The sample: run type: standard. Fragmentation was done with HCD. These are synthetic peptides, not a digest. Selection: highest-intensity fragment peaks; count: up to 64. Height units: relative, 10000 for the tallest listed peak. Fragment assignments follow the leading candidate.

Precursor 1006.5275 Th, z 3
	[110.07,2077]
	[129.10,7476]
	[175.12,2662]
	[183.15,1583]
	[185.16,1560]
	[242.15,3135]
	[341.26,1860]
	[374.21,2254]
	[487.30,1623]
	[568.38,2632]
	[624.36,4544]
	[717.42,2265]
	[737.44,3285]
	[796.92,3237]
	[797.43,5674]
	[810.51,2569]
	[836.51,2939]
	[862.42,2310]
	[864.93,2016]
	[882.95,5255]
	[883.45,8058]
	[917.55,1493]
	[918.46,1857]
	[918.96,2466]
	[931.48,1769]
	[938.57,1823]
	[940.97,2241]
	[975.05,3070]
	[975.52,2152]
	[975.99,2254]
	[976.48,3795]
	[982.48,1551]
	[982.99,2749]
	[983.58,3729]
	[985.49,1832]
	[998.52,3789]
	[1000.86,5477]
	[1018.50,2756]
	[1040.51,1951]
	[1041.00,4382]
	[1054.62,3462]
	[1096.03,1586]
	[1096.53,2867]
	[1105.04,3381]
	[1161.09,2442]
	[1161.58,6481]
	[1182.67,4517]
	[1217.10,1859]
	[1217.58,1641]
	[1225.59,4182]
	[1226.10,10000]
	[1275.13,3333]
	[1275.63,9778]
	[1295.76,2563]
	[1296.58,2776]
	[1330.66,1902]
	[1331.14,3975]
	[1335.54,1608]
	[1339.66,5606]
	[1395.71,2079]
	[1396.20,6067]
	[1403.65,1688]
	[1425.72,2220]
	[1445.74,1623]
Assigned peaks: 175.12 [y(1)]; 374.21 [y(3)]; 487.30 [y(4)]; 624.36 [y(5)]; 737.44 [y(6)]; 836.51 [y(7)]; 983.58 [y(8)]; 1054.62 [y(9)]; 1182.67 [y(10)]; 1295.76 [y(11)]; 796.92 [y(13)(2+)]; 882.95 [y(15)(2+)]; 975.99 [y(17)(2+)]; 1040.51 [y(18)(2+)]; 1161.09 [y(20)(2+)]; 1225.59 [y(21)(2+)]; 1275.13 [y(22)(2+)]; 1395.71 [y(24)(2+)]; 341.26 [b(3)]; 568.38 [b(5)]; 810.51 [b(7)]; 938.57 [b(8)]; 1425.72 [b(13)]; 918.46 [b(16)(2+)]; 982.48 [b(17)(2+)]; 931.48 [y(16)-18(2+)]; 1096.03 [y(19)-17(2+)]; 1217.10 [y(21)-17(2+)]; 1330.66 [y(23)-17(2+)]; 1000.86 [precursor-17(3+)]; 242.15 [internal IQ]; 110.07 [immonium H]; 797.43 [y(13)(2+) isotope]; 883.45 [y(15)(2+) isotope]; 918.96 [b(16)(2+) isotope]; 982.99 [b(17)(2+) isotope]; 1096.53 [y(19)-17(2+) isotope]; 1226.10 [y(21)(2+) isotope]; 1275.63 [y(22)(2+) isotope]; 1396.20 [y(24)(2+) isotope]
Proposed peptide: KVIQVELQEADGDC(+57.02)HLQAFVLHLAQR (0.99)
PTMs: carbamidomethylation on C14
Chemical formula: C132H213N39O40S
Neutral mass: 3016.561 Da